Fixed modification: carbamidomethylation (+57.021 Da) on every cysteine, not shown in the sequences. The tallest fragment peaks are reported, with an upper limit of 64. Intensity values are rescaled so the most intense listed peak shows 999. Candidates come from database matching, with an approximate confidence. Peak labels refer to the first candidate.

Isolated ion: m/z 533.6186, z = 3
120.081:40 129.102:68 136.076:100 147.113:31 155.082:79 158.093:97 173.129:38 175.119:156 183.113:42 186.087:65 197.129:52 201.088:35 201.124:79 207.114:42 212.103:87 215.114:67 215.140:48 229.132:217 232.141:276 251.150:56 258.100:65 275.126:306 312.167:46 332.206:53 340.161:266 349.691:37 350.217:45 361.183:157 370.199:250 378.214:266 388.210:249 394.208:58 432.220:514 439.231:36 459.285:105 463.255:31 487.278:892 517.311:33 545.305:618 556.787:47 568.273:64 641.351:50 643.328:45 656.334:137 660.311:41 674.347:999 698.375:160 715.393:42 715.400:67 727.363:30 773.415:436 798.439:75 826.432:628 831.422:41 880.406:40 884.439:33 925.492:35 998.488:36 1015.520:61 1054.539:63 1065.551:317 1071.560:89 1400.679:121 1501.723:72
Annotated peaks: int(PG) at 155.082; y1-NH3 at 158.093; y1 at 175.119; int(GQ) at 186.087; int(VP) at 197.129; int(AE) at 201.088; int(PGG) at 212.103; y2-NH3 at 215.114; y2 at 232.141; int(HL) at 251.150; b2 at 275.126; int(PGGQ) at 340.161; b7(2+) at 349.691; int(HLV) at 350.217; y3 at 361.183; b3-H2O at 370.199; b3 at 388.210; y4 at 432.220; int(PGGQV) at 439.231; a4 at 459.285; b9(2+) at 463.255; b4 at 487.278; y5 at 545.305; y11(2+) at 556.787; int(PGGQVE) at 568.273; b6 at 641.351; y6-H2O at 656.334; y6 at 674.347; b7 at 698.375; y7 at 773.415; a8 at 798.439; b8 at 826.432; y10-NH3 at 998.488; y10 at 1015.520; b10 at 1054.539
Ranked matches:
* HHLVPGGQVEIAEGR, 0.99
Calculated mass: 1597.8325 Da; Bonds covered: 13 of 14; Neutral mass: 1597.834 Da; Order not fixed by the main ion series: none

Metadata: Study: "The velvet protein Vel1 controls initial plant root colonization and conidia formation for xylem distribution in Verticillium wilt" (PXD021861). This one is from Verticillium dahliae JR2. The sample: strain: JR2; material: mycelium; medium: potato dextrose medium; time: 72 h growth; extract: GFP-Trap affinity pull-down. Enzyme: trypsin. Acquisition was done on Q Exactive HF. Where isotope peaks gave a fragment's charge, it was converted to its singly charged m/z.